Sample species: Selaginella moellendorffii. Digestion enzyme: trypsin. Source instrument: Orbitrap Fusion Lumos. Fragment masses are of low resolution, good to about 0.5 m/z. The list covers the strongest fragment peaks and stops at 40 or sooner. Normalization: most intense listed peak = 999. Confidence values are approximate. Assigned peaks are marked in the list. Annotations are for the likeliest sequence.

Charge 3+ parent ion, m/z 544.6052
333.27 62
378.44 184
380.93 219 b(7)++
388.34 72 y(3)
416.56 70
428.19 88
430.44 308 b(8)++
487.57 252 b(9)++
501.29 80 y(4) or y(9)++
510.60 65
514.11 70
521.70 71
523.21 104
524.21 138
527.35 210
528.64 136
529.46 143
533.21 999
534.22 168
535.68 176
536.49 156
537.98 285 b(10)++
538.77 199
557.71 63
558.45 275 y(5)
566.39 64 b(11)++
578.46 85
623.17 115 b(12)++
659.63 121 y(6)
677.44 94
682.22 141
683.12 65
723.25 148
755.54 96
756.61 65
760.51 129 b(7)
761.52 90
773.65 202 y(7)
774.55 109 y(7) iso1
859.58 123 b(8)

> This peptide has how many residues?
The peptide has 15 residues.

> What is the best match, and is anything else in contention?
  NHHANGEVNTGINVR, confident

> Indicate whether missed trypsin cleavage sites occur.
Zero.

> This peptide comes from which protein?
T-complex protein 1 subunit delta (SELMODRAFT_80665, D8QXT8), residues 468 to 482; it is shared, with other genes numbering 1.

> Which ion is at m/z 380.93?
The ion b(7)++ gives the peak at m/z 380.93; it corresponds to the first 7 residues (NHHANGE), charge 2+.